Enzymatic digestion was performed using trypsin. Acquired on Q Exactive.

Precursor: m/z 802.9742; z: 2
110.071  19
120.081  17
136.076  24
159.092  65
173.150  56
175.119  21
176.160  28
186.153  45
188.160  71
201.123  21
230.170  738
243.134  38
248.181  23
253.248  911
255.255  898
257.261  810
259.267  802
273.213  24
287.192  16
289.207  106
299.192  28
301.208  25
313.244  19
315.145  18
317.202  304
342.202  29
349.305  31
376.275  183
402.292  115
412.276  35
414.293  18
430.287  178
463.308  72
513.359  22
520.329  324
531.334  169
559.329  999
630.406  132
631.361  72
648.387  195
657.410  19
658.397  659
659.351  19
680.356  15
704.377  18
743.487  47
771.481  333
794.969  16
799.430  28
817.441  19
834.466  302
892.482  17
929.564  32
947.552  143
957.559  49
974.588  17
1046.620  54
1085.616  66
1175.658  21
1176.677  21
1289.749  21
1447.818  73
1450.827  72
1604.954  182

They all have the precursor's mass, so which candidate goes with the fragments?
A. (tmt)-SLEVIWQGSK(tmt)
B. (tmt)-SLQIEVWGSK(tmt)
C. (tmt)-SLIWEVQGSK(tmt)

(tmt)-SLEVIWQGSK(tmt), listed as A.

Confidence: 99%
Interpreted peaks:
159.09	Imm-W
230.17	intact tag
243.13	internal LE
289.21	a1
315.15	internal WQ
317.20	b1
342.20	internal LEV
376.28	y1
402.29	a2
412.28	b2-H2O
430.29	b2
463.31	y2
520.33	y3
531.33	a3
559.33	b3
630.41	a4
631.36	y4-NH3
648.39	y4
658.40	b4
743.49	a5
771.48	b5
817.44	y5-NH3
834.47	y5
929.56	a6
947.55	y6
957.56	b6
1046.62	y7
1085.62	b7
1175.66	y8